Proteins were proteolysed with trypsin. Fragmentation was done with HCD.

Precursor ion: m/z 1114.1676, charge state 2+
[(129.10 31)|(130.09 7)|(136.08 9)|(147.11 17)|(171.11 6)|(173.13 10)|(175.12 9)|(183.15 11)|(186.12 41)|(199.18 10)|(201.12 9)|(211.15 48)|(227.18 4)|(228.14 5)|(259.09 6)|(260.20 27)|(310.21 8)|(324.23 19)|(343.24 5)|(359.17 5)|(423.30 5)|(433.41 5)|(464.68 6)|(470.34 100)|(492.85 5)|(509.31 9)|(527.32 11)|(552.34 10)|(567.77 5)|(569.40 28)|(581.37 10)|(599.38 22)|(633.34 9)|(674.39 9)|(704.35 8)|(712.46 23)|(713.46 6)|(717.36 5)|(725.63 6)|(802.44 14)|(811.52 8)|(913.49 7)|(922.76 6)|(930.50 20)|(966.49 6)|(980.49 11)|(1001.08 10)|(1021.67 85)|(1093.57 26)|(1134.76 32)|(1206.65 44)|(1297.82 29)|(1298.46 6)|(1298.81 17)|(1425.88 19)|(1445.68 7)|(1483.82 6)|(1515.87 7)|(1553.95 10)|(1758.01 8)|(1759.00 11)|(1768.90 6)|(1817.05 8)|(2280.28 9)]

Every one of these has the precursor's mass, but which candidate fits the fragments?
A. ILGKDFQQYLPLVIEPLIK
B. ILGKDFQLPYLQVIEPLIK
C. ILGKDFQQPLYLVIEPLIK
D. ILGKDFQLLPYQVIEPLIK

Answer A: ILGKDFQQYLPLVIEPLIK. b and y ions with a match: 21 for A, 15 for B, 17 for C and 15 for D.

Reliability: confident, 99%
Fragment annotation:
y1	147.11
y2	260.20
y4	470.34
y5	599.38
y6	712.46
y7	811.52
y9	1021.67
y10	1134.76
y11	1297.82
y12	1425.88
y13	1553.95
y17^2+	1001.08
b2	227.18
b5	527.32
b6	674.39
b7	802.44
b8	930.50
b9	1093.57
b10	1206.65
b13	1515.87
b15	1758.01
y1-18	129.10
y1-17	130.09
y5-18	581.37
b5-18	509.31
b8-17	913.49
a2	199.18
int LG	171.11
int LP-28	183.15
int GK	186.12
int LP	211.15
int PLV	310.21
int LPL	324.23
int LPLV	423.30
int PLVIE	552.34
Imm-Y	136.08